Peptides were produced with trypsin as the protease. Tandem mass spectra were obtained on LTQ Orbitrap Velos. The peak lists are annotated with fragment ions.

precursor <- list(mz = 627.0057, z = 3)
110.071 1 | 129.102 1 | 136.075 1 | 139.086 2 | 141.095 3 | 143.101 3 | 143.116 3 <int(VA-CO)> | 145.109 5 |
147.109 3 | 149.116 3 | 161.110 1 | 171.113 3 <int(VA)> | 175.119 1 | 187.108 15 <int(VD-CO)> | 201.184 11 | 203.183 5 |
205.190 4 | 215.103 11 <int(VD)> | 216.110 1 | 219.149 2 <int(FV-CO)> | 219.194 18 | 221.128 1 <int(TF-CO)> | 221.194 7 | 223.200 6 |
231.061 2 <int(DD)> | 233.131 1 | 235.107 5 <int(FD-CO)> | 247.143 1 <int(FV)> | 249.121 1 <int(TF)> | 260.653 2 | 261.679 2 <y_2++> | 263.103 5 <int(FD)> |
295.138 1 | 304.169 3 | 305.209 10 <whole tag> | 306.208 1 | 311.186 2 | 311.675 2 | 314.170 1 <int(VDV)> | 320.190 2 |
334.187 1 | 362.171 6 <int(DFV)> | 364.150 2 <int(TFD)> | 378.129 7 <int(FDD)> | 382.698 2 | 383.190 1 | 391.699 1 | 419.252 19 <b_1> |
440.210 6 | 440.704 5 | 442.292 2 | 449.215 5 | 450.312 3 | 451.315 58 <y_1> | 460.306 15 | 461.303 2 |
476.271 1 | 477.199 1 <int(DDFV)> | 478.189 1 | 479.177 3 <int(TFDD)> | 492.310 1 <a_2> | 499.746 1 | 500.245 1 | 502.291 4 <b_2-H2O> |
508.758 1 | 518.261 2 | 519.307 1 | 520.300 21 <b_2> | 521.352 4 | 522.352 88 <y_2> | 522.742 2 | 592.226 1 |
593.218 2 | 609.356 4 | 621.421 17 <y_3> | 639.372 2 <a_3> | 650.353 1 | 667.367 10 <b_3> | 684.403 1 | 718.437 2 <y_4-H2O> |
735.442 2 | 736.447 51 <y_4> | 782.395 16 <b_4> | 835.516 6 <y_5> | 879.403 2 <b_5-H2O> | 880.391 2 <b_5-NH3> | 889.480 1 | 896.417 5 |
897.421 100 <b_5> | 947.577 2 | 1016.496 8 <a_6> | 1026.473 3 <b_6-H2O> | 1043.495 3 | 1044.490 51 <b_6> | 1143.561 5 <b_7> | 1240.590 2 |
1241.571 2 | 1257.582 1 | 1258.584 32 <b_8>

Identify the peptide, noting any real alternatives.
(itraq8)-NTFDDFVDVAK(itraq8)
Confidence in the match: very high

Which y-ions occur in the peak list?
y1, y2, y3, y4 and y5.